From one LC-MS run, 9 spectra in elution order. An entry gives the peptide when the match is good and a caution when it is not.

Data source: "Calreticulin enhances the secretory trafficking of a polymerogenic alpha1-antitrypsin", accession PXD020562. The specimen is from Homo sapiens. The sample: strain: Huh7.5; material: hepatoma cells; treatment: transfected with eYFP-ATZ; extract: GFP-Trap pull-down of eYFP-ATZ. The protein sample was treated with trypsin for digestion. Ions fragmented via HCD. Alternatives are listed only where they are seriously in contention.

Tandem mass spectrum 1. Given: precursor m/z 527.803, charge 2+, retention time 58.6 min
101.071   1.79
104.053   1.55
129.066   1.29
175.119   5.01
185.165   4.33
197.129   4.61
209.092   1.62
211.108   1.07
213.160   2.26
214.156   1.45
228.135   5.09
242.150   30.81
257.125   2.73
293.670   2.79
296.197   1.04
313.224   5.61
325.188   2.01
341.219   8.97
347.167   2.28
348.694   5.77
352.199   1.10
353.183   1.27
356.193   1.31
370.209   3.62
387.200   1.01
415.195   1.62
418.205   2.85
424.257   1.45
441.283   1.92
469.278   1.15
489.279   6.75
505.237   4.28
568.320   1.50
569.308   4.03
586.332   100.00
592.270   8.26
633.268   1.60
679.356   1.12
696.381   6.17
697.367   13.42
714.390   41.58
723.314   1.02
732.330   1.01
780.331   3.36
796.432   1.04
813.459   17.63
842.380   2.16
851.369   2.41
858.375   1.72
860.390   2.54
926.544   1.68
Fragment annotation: {"immonium Q": 101.071, "y1": 175.119, "int IQ-CO": 214.156, "b3": 228.135, "int IQ": 242.150, "y6++": 293.670, "a4": 313.224, "b4": 341.219, "y7-H2O++": 348.694, "a5": 441.283, "b5": 469.278, "y5": 489.279, "y6-H2O": 568.320, "y6-NH3": 569.308, "y6": 586.332, "y7-H2O": 696.381, "y7-NH3": 697.367, "y7": 714.390}
Best match: GGLIQPGGSLR (confidence 99%)

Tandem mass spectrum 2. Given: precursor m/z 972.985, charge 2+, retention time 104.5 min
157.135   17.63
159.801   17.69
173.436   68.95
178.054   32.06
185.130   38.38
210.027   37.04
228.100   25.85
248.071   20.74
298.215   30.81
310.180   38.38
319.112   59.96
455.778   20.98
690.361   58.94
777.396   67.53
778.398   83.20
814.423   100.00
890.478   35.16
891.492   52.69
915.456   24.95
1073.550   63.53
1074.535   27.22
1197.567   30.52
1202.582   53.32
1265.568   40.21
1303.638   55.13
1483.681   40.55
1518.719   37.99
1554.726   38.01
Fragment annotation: {"a2": 157.135, "b2": 185.130, "b3": 298.215, "y2": 310.180, "y6": 814.423, "y7": 915.456, "y9": 1073.550, "y10": 1202.582, "y11": 1303.638, "y13": 1518.719}
Best match: AIIESQTETGTPYMLYK (confidence 99%)

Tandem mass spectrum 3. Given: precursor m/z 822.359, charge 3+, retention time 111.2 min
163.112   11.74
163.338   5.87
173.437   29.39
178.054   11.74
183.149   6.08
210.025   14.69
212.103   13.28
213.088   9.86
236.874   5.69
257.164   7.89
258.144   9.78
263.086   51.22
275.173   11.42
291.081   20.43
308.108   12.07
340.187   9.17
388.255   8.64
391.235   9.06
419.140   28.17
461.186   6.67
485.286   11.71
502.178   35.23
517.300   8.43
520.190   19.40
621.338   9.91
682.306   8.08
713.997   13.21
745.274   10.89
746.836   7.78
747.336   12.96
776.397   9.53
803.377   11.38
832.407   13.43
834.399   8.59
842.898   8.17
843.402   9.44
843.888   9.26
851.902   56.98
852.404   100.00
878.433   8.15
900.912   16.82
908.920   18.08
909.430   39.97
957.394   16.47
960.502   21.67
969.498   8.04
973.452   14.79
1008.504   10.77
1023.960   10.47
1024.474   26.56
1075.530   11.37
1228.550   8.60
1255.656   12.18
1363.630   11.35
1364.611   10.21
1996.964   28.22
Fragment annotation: {"int NP": 212.103, "y2-H2O": 257.164, "y2-NH3": 258.144, "a2": 263.086, "y2": 275.173, "b2": 291.081, "int PLE": 340.187, "y3": 388.255, "b3": 419.140, "b4-H2O": 502.178, "y4": 517.300, "b4": 520.190, "y11++": 682.306, "y12++": 746.836, "y12++ 13C": 747.336, "y13++": 803.377, "y7": 832.407, "y14-H2O++": 842.898, "y14-H2O++ 13C": 843.402, "y14++": 851.902, "y14++ 13C": 852.404, "y15++": 908.920, "y8": 960.502, "y16++": 973.452, "y17++": 1023.960, "y9": 1075.530, "y11": 1363.630}
Best match: C[+39.9949]FQTENPLEC[+57.0215]QDKGEEELQK (confidence 75%)

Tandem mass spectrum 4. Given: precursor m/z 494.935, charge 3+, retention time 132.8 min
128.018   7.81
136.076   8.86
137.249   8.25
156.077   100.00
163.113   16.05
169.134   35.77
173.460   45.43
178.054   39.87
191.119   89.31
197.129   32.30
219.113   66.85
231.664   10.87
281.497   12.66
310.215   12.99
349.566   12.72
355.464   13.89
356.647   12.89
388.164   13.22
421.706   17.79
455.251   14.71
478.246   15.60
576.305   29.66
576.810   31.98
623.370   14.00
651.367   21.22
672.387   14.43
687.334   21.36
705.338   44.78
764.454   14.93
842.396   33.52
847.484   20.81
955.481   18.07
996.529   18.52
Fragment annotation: {"y1": 156.077, "int PV-CO": 169.134, "a2": 191.119, "int PV": 197.129, "b2": 219.113, "int LPV": 310.215, "y3": 388.164, "y7++": 421.706, "y8++": 478.246, "y10++": 576.305, "y10++ 13C": 576.810, "y6-H2O": 687.334, "y6": 705.338, "y7": 842.396, "y8": 955.481}
Best match: FALPVLHGFITMH (confidence 99%)

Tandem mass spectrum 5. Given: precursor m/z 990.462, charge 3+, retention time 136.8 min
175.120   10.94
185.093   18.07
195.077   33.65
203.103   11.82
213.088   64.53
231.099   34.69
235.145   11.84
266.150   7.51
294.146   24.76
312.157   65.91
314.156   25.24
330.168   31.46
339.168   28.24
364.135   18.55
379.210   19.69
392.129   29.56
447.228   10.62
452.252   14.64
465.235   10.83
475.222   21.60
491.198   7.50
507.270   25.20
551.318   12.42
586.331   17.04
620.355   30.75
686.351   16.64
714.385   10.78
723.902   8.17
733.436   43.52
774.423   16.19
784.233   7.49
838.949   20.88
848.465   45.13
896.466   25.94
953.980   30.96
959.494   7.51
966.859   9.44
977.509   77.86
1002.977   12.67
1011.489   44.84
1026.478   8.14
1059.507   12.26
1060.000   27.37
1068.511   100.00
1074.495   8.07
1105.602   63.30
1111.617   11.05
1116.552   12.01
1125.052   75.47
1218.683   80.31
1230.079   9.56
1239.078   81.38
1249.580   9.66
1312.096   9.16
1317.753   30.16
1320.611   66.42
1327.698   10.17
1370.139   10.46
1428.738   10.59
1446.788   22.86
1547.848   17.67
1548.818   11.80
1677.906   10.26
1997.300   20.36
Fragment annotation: nothing assigned
Best match: no reliable match

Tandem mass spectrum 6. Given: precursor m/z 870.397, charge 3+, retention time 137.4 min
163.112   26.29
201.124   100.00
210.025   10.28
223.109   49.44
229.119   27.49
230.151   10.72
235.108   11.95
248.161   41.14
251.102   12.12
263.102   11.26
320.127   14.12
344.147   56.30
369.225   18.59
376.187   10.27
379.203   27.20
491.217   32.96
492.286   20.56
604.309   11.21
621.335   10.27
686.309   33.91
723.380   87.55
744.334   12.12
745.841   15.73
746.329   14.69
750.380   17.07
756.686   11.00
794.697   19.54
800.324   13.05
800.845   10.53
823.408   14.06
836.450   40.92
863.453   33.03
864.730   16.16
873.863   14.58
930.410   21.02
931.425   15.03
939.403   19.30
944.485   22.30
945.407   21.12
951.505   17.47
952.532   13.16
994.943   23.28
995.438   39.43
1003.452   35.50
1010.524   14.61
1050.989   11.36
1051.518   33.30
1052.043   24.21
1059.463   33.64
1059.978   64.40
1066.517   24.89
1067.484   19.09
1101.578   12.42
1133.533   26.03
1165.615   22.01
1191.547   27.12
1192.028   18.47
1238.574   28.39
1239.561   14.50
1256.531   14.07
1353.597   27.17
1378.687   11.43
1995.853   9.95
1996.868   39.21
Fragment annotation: nothing assigned
Best match: unknown

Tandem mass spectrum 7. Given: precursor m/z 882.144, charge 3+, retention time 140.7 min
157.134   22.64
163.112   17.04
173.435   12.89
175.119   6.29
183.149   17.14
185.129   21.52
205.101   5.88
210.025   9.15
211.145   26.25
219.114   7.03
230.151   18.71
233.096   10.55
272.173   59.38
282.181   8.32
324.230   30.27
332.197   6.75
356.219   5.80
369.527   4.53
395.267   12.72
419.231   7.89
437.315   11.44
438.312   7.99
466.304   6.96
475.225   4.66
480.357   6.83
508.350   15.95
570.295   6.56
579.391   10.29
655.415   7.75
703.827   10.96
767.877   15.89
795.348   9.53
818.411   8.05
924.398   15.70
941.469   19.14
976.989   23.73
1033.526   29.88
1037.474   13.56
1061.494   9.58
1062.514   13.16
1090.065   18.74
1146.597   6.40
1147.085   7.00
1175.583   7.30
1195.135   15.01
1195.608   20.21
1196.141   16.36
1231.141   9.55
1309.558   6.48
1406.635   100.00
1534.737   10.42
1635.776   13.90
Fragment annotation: nothing assigned
Best match: no reliable match

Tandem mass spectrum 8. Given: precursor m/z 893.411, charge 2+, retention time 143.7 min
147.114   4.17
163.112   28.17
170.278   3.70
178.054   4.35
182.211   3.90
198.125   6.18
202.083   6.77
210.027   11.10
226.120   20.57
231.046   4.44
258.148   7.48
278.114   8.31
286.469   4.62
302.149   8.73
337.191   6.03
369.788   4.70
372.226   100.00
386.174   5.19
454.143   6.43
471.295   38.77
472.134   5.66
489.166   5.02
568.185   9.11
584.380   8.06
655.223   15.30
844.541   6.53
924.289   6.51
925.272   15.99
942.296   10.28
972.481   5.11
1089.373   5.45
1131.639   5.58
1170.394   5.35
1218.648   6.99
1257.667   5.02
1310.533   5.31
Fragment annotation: {"y1": 147.114, "int PQ-CO": 198.125, "int NS": 202.083, "int PQ": 226.120, "y2-NH3": 258.148, "int YN": 278.114, "y3": 372.226, "b3": 454.143, "y4": 471.295, "b4": 568.185, "y5": 584.380, "b5": 655.223, "y7": 844.541, "b8-H2O": 924.289, "b8-NH3": 925.272, "b8": 942.296, "b9": 1089.373, "y11": 1218.648}
Best match: C[+39.9949]FYNSDGDFLIVPQK (confidence 70%)

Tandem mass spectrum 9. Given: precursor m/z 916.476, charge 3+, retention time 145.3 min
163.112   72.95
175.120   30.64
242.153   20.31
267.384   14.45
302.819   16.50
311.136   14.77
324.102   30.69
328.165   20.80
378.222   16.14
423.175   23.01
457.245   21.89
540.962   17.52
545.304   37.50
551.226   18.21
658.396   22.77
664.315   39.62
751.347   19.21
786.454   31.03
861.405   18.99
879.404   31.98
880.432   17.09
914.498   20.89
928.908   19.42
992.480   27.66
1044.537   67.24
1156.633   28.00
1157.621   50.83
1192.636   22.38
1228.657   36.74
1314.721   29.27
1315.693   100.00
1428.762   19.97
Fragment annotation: {"y1": 175.120, "int QL": 242.153, "b2": 324.102, "int QAQ": 328.165, "b3": 423.175, "int QLSQ": 457.245, "y4": 545.304, "b4": 551.226, "y5": 658.396, "b5": 664.315, "b6": 751.347, "y6": 786.454, "b7-H2O": 861.405, "b7": 879.404, "b8": 992.480, "y8": 1044.537, "y9": 1157.621, "y10": 1228.657, "y11": 1315.693, "y12": 1428.762}
Best match: YC[+57.0215]VQLSQIQAQISALEEQLQQ[+0.9840]IR (confidence 55%); else YC[+57.0215]VQLSQIQAQISALEEQLQ[+0.9840]QIR (confidence 45%)